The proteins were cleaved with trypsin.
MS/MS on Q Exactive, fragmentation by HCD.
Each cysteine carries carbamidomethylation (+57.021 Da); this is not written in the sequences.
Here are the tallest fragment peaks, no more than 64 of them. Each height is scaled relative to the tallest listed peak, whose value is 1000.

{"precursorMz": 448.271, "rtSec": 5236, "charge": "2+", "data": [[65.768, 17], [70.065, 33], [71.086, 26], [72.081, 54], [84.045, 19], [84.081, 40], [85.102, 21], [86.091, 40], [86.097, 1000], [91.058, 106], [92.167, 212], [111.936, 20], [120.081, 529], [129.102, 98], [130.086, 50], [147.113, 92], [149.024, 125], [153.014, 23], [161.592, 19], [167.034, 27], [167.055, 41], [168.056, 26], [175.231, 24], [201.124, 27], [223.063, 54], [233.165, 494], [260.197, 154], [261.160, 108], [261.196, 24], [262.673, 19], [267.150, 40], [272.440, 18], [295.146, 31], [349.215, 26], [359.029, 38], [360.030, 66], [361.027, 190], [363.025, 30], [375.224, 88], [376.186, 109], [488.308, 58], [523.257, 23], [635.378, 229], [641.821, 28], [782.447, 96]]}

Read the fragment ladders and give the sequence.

Taking the precursor at m/z 448.271 with its charge of 2+, we get a neutral mass of 894.527 Da.

Reading from the C-terminal end, the y series starts at water plus a proton (19.018):
y1 147.113: +128.095 = K
y2 260.197: +113.084 = L/I
y3 375.224: +115.027 = D
y4 488.308: +113.084 = L/I
y5 635.378: +147.070 = F
y6 782.447: +147.069 = F
Step from the final y ion to the whole peptide (MH+): 113.09 = L/I

Answer: the peptide is LFFLDLK, with calculated mass 894.521 Da. The steps do not tell L from I, so the letters chosen there are not shown by the ladders.

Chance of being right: 0.99
Peaks accounted for: 84.081 -> imm(K-NH3) | 86.097 -> imm(L/I) | 120.081 -> imm(F) | 129.102 -> y1-H2O | 130.086 -> y1-NH3 | 147.113 -> y1 | 233.165 -> a2 | 260.197 -> y2 | 261.160 -> b2 | 267.150 -> FF-CO internal | 295.146 -> FF internal | 375.224 -> y3 | 376.186 -> FLD internal | 488.308 -> y4 | 523.257 -> FFLD internal | 635.378 -> y5 | 782.447 -> y6